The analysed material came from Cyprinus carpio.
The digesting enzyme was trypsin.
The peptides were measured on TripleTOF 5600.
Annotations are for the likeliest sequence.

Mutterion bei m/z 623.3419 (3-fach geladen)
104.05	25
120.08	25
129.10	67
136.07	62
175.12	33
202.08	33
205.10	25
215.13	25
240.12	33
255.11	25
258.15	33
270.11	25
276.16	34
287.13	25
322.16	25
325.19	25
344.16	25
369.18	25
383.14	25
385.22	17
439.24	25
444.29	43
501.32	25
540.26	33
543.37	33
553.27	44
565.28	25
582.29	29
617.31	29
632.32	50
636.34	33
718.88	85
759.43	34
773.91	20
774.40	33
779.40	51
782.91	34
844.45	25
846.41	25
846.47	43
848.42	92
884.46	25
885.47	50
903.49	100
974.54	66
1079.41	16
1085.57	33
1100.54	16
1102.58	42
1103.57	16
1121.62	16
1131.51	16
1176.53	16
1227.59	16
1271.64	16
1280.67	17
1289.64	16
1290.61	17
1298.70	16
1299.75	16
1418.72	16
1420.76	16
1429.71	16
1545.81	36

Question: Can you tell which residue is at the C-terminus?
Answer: It is arginine (R).

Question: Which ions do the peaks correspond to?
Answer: y9 at 903.49 | y10 at 974.54 | y9-H2O at 885.47 | y4 at 444.29 | y8 at 846.47 | y11 at 1102.58 | y7 at 759.43 | y1 at 175.12 | b2 at 202.08 | y5 at 543.37 | y11-NH3 at 1085.57 | b4-NH3 at 369.18 | b3-H2O at 255.11 | int. QAGS at 344.16 | y13-H2O at 1280.67 | y13 at 1298.70

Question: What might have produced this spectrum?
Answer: NSAIAIPVQAGSSEVVVAR [0.99]